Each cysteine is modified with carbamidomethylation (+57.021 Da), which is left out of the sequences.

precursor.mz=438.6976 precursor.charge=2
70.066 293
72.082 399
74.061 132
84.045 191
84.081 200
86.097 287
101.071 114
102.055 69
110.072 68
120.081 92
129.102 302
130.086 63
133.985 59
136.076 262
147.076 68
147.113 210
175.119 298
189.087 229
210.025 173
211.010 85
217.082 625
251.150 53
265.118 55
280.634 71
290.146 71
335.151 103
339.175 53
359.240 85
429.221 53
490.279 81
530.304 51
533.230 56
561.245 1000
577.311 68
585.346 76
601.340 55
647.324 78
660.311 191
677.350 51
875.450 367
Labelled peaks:
- y1 +R, 175.119
- y2 +C, 335.151
- y4 +PE, 561.245
- y5 +V, 660.311
- b2 +SE, 217.082
- a2, 189.087
- immonium P, 70.066
- immonium V, 72.082
- immonium E-H2O, 84.045
- immonium E, 102.055
Best match: SEVPECR [0.95]
PTMs: only the fixed ones | Molecular formula: C34H57N11O14S | Mass error: -0.1 ppm

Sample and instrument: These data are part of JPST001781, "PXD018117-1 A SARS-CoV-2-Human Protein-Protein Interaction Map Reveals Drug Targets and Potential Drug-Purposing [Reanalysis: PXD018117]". The digesting enzyme was trypsin. Which instrument? Q Exactive Plus.